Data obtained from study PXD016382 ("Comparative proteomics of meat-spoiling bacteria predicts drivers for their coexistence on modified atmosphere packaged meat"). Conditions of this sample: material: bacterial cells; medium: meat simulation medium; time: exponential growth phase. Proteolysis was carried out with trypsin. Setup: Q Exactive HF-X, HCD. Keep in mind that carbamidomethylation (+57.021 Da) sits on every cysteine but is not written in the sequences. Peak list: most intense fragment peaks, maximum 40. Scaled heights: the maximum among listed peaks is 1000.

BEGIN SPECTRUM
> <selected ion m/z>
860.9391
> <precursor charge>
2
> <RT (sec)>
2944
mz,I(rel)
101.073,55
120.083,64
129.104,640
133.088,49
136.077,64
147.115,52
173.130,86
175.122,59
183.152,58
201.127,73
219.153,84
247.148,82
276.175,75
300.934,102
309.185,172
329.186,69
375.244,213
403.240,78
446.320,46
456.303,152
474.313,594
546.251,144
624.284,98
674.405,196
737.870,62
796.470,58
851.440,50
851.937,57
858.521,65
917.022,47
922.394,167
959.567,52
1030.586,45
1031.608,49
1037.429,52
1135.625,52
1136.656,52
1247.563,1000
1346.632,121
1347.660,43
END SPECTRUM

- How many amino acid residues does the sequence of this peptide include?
  Residue count: 15.

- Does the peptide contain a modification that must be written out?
  No reportable modification.

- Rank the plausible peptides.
  VFKVPLDGGFDCPNR
ID confidence: very strong
Other possibilities: none close

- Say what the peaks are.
  1247.563 is y11, 474.313 is b4, 375.244 is b3, 922.394 is y8, 456.303 is b4-H2O, 546.251 is y4, 1346.632 is y12, 624.284 is y11++, 219.153 is a2, 247.148 is b2, 276.175 is int. FK, 120.083 is imm F, 737.870 is y13++, 175.122 is y1, 851.937 is p-H2O++, 1037.429 is y9, 446.320 is a4

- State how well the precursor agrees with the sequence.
  Calculation gives m/z 860.9274, hence an error of +13.6 ppm.

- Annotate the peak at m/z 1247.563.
  Assignment for m/z 1247.563: y11, i.e. the last 11 residues (PLDGGFDCPNR), charge 1+.

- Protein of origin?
  TIGR01212 family radical SAM protein (MX635_13470, A0AAW8RD70, Carnobacterium divergens), residues 29 to 43; it is shared, with other genes numbering 2.